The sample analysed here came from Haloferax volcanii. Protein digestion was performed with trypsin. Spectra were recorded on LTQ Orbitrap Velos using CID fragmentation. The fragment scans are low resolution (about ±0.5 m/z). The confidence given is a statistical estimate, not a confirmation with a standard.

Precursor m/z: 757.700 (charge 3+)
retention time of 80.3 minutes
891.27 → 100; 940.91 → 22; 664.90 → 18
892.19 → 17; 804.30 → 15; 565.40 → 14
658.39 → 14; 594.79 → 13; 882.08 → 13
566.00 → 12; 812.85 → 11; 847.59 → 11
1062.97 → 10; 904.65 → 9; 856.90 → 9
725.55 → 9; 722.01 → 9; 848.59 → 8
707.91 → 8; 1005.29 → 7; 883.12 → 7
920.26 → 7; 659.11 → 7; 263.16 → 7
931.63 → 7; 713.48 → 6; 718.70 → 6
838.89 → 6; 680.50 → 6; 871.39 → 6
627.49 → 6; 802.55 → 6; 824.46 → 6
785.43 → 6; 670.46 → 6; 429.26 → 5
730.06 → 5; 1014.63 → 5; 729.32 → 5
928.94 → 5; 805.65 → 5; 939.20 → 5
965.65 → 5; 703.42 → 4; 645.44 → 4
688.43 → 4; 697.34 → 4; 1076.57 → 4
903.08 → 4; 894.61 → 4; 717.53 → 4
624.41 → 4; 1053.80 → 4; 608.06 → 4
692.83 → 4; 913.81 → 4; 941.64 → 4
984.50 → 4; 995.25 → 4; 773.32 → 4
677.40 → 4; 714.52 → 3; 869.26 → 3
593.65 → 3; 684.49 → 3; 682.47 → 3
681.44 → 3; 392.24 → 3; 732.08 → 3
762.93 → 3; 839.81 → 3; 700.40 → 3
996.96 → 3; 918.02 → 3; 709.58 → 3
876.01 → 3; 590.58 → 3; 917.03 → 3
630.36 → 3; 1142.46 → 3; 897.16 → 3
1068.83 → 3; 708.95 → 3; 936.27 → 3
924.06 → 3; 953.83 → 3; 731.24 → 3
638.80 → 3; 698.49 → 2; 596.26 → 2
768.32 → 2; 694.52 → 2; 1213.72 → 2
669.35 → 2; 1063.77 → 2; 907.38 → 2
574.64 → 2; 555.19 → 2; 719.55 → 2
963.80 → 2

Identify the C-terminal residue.
Residue: arginine (R).

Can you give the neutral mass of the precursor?
2270.078 Da, the result of (m/z minus 1.00728) times 3.

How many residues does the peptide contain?
Peptide length = 19 residues.

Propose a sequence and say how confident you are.
FDEVSSKYGEFGQFYVGRR
Match confidence: 0.99

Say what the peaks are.
m/z 263.16: b2
m/z 392.24: b3
m/z 565.40: y9 2+ or y14 3+
m/z 658.39: y11 2+
m/z 804.30: y13 2+
m/z 847.59: y14 2+
m/z 882.08: y15-H2O 2+
m/z 891.27: y15 2+
m/z 940.91: y16 2+
m/z 1062.97: y18 2+
m/z 1142.46: b10

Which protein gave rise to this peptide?
Heme-binding protein (FQA18_01475, A0A558GF54), residues 225 to 243; number of other genes with the same peptide: 2.

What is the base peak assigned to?
The peak at m/z 891.27 is the ion y15 2+, which here means the last 15 residues (SSKYGEFGQFYVGRR), charge 2+.

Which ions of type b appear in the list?
b2, b3 and b10.